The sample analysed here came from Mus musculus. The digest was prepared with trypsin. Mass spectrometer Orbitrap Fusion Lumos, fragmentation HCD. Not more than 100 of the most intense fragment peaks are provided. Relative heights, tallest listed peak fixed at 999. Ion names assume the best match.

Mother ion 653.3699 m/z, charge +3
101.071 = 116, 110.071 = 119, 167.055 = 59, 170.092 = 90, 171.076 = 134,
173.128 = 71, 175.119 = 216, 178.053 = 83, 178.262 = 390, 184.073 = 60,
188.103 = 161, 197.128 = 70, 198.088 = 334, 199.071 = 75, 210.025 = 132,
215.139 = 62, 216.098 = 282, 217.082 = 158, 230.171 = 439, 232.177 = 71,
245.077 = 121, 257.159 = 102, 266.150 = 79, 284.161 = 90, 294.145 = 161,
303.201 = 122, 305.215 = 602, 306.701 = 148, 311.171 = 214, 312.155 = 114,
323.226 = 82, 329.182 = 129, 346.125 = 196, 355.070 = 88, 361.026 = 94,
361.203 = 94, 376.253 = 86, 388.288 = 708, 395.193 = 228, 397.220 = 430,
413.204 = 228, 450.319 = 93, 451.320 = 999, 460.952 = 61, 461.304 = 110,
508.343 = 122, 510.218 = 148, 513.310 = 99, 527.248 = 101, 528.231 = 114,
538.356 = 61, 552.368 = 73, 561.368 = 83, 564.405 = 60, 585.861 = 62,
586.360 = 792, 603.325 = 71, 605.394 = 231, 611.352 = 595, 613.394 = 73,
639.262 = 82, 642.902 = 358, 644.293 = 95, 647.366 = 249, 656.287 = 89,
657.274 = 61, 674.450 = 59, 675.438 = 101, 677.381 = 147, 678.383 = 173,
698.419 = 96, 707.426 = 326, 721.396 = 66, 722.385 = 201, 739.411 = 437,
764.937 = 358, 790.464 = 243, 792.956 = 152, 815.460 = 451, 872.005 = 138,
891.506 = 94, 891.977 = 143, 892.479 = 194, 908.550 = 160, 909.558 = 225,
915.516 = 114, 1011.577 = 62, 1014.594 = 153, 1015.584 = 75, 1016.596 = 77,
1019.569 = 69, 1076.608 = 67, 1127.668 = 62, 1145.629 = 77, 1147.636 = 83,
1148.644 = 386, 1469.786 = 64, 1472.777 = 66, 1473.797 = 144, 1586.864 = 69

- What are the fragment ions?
  451.32  y1+
611.35  y2+
739.41  y3+
586.36  y4++
642.90  y5++
707.43  y6++
764.94  y7++
815.46  y8++
872.01  y9++
915.52  y10++
216.10  b2+
329.18  b3+
721.40  y3-H2O+
722.39  y3-NH3+
698.42  y6-H2O++
198.09  b2-H2O+
199.07  b2-NH3+
311.17  b3-H2O+
312.16  b3-NH3+
413.20  b4-NH3+
527.25  b5-H2O+
528.23  b5-NH3+
656.29  b6-H2O+
657.27  b6-NH3+
101.07  a1+
188.10  a2+
647.37  parent-H2O+++
197.13  internal IT-H2O
215.14  internal IT
217.08  internal TD
245.08  internal DE
346.13  internal TDE
561.37  internal K[TMTpro]Q
674.45  internal LK[TMTpro]Q
675.44  internal ELK[TMTpro]
790.46  internal DELK[TMTpro]
305.22  intact tag

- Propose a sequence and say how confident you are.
  QSITDELK[TMTpro]QC[Carbamidomethyl]K[TMTpro]
Match confidence: confident, 99%
Close rivals: none in contention